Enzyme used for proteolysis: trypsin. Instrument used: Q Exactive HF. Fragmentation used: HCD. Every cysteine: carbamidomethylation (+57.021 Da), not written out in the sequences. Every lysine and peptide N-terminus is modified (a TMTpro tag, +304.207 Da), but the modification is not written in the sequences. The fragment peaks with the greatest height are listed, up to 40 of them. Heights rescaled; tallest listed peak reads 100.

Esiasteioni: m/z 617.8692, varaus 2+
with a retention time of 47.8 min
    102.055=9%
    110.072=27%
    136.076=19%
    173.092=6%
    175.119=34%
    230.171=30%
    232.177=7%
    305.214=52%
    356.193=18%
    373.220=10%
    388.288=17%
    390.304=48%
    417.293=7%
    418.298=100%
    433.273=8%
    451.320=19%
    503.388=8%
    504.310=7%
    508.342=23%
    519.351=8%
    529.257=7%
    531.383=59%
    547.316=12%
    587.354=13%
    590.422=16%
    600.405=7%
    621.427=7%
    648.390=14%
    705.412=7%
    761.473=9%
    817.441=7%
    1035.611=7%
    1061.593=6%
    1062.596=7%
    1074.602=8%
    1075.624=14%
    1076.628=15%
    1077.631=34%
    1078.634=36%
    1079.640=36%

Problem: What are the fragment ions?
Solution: 175.119 = y1, 373.220 = y3, 587.354 = y5, 817.441 = y7, 418.298 = b1, 519.351 = b2, 648.390 = b3, 761.473 = b4, 356.193 = y3-NH3, 390.304 = a1, 102.055 = imm E, 305.214 = tag ion

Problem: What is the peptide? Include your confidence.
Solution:
1. ITELTPTR (confidence 0.99)

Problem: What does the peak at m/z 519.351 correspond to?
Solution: m/z 519.351 is b2: the first 2 residues (IT), charge 1+.

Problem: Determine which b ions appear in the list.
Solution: b1, b2, b3 and b4.

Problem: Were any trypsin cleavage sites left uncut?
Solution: Zero missed sites.

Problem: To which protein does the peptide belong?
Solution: Inorganic phosphate transporter 2-1, chloroplastic (PHT2-1, Q38954), residues 498 to 505 (other genes whose proteins hold it: 3).